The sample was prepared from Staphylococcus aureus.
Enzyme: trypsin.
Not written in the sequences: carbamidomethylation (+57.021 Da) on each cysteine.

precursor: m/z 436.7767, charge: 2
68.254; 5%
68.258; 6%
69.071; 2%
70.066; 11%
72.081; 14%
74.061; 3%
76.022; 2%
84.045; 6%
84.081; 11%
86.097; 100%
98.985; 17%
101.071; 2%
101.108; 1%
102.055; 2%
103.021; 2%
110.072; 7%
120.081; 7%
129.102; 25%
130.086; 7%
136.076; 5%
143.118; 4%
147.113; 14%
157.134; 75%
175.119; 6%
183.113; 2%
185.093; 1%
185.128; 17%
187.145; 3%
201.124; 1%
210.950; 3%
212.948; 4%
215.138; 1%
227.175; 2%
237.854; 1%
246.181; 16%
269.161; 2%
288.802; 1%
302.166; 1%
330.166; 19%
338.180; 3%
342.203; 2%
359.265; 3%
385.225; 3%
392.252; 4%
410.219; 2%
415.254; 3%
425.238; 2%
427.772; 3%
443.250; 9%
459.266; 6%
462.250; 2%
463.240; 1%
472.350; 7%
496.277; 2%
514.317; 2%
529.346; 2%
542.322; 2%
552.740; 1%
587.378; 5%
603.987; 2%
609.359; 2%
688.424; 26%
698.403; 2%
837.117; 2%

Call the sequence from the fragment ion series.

Precursor m/z 436.7767, charge 2+, neutral mass 871.539 Da.

y ladder, starting at 19.018 for water plus a proton, read from the C-terminus:
y1 147.113: +128.095 = K
y2 246.181: +99.068 = V
y3 359.265: +113.084 = L/I
y4 472.350: +113.085 = L/I
y5 587.378: +115.028 = D
y6 688.424: +101.046 = T
Beyond the last y ion, up to the whole peptide (MH+): 184.12 = a gap, perhaps A + L/I

Partial sequence: [184.12 Da]TDLLVK. L = Leu or Ile.

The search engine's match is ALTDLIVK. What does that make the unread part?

AL accounts for the 184.12 gap (calc. 184.121).
Its calculated mass is 871.538 Da, and the precursor gives 871.539.

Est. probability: 0.99
Peak labels:
  72.08 Imm-V
  74.06 Imm-T
  84.08 Imm-K-NH3
  86.10 Imm-L/I
  101.11 Imm-K
  129.10 y1-H2O
  130.09 y1-NH3
  147.11 y1
  157.13 a2
  185.13 b2
  187.15 internal LT-CO
  215.14 internal LT
  227.18 internal LI
  246.18 y2
  330.17 internal LTD
  342.20 internal DLI
  359.27 y3
  392.25 y7-H2O(2+)
  427.77 parent-H2O(2+)
  443.25 internal LTDL
  472.35 y4
  496.28 b5-H2O
  587.38 y5
  609.36 b6-H2O
  688.42 y6